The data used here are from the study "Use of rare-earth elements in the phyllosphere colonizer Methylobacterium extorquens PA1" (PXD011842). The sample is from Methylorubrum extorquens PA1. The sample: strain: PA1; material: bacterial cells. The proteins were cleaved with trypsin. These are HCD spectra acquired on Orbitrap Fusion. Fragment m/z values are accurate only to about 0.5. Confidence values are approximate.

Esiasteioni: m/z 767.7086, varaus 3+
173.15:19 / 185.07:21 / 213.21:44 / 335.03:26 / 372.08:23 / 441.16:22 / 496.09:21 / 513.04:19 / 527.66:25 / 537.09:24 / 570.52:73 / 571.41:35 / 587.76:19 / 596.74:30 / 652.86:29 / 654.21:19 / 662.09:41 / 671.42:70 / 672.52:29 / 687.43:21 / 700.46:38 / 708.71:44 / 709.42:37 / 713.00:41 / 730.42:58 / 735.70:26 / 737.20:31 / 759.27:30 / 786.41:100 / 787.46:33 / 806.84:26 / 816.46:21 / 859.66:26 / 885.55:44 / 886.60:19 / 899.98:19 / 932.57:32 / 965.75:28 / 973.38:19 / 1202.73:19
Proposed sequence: none found
Precursor neutral mass: 2300.104 Da